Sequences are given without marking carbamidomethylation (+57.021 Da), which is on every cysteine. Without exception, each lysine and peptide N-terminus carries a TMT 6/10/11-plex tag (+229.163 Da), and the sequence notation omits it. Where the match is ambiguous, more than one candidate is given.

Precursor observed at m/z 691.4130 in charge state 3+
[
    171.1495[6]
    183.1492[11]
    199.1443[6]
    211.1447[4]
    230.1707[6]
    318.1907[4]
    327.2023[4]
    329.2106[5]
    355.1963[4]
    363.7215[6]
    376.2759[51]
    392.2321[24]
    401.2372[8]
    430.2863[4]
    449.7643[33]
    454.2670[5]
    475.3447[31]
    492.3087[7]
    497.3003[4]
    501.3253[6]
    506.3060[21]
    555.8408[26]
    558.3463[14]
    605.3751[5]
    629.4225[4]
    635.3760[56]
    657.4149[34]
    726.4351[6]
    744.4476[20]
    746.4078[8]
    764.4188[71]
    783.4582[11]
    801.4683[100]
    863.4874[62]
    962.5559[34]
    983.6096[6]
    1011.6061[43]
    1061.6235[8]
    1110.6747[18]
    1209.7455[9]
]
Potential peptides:
  TVAGVSGPLVVVECVK [0.99]
Modified residues: only the fixed ones
Molecular formula: C87[13C]8H164N20[15N]2O26S
Calculated monoisotopic mass: 2071.2117 Da
Precursor error: +2.6 ppm
Share of listed intensity explained: 82%
Bonds covered: 13 of 15
Protein match: Vacuolar proton pump subunit B (CHLRE_02g076350v5, A8IA45)
Residues the ladder does not order: T1-V2, P8-L9
Fragment annotation: 801.4683: b(7), 764.4188: y(4), 863.4874: y(5), 635.3760: y(3), 376.2759: y(1), 1011.6061: b(9), 962.5559: y(6), 657.4149: b(5), 475.3447: y(2), 744.4476: b(6), 1110.6747: b(10), 558.3463: b(4), 783.4582: b(7)-H2O, 183.1492: internal-PL-CO, 1209.7455: b(11), 746.4078: y(4)-H2O, 1061.6235: y(7), 726.4351: b(6)-H2O, 501.3253: b(3), 171.1495: internal-VV-CO, 230.1707: intact tag, 983.6096: a(9), 199.1443: internal-VV, 211.1447: internal-PL, 430.2863: b(2), 355.1963: internal-SGPL, 629.4225: a(5), 318.1907: y(3)^2+, 327.2023: internal-VAGV

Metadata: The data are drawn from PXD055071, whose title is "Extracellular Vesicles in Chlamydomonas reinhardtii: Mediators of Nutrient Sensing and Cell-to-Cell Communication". Species: Chlamydomonas reinhardtii. Sample conditions: material: extracellular vesicles from culture medium. Protein cleavage by trypsin. Note that the data were acquired on Orbitrap Fusion with HCD fragmentation.